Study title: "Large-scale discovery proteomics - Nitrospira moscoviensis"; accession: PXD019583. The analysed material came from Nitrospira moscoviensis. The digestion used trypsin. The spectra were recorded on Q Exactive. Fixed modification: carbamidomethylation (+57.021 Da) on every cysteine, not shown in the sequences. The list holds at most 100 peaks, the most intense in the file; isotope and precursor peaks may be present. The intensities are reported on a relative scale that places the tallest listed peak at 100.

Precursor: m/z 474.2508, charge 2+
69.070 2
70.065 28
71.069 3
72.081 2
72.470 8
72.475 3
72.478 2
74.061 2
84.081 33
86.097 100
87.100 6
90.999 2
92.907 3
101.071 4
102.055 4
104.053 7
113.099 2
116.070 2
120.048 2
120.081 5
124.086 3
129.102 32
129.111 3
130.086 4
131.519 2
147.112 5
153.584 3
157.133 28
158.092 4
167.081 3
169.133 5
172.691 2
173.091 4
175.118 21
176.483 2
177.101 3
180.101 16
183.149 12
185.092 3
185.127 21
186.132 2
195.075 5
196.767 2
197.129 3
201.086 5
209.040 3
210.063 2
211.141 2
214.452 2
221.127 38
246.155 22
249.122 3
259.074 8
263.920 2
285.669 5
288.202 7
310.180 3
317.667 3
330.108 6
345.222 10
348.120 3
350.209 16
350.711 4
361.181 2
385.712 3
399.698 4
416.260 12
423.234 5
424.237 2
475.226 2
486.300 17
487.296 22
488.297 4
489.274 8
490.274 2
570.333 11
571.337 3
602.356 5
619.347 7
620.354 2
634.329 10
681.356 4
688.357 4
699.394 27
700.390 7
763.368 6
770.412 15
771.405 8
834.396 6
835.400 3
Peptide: IAEM[Oxidation]AAGIR (prob. 99%)
Mods: oxidation on M4 | Calculated monoisotopic mass: 946.4906 Da | Precursor error: -3.7 ppm | Intensity explained: 41% | Cleavages seen: 7 of 8 | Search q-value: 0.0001 | Source protein: Gamma-glutamyl phosphate reductase (proA, A0A0K2GFW8) | Position in protein: 97-105 | Species: Nitrospira moscoviensis | Residues whose order the peaks leave open: I1-A2
Annotation: 86.097 is imm L/I | 87.100 is imm L/I 13C | 102.055 is imm E | 104.053 is imm M | 157.133 is a_2 | 158.092 is y_1-NH3 | 175.118 is y_1 | 185.127 is b_2 | 186.132 is b_2 13C | 285.669 is y_6-CH4SO^2 | 288.202 is y_2 | 317.667 is y_6^2 | 330.108 is int. AEM[Oxidation]-H2O | 345.222 is y_3 | 348.120 is int. AEM[Oxidation] | 416.260 is y_4 | 487.296 is y_5 | 488.297 is y_5 13C | 570.333 is y_6-CH4SO | 571.337 is y_6-CH4SO 13C | 634.329 is y_6 | 763.368 is y_7 | 770.412 is y_8-CH4SO